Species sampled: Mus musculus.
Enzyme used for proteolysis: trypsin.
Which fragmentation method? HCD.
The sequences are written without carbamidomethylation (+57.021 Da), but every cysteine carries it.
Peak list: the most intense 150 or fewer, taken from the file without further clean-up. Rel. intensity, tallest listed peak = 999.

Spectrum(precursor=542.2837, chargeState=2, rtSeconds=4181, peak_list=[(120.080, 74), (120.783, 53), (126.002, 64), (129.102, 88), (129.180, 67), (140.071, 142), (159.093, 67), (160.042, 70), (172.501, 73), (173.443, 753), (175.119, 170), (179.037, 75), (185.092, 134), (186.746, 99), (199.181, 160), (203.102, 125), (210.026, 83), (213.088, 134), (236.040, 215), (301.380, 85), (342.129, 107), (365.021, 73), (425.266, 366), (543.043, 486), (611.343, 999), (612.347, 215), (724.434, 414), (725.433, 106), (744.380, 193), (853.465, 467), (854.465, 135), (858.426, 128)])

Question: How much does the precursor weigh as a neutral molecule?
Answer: The value is 1082.553 Da, the product of (m/z − 1.00728) and 2.

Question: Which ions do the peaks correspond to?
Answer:
175.119: y1+
425.266: y3+
611.343: y4+
724.434: y5+
853.465: y6+
213.088: b2-H2O+
342.129: b3-H2O+
203.102: a2+
159.093: W immonium
612.347: y4+ iso1
725.433: y5+ iso1
854.465: y6+ iso1

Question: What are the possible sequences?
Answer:
- ETEIWHLR	99%

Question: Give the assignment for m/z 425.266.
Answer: The ion observed at m/z 425.266 is y3+. It represents the last 3 residues (HLR), charge 1+.

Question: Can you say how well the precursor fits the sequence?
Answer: The calculated m/z is 542.2827, so the error is +1.8 ppm.

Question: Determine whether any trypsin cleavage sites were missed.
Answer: Zero missed sites.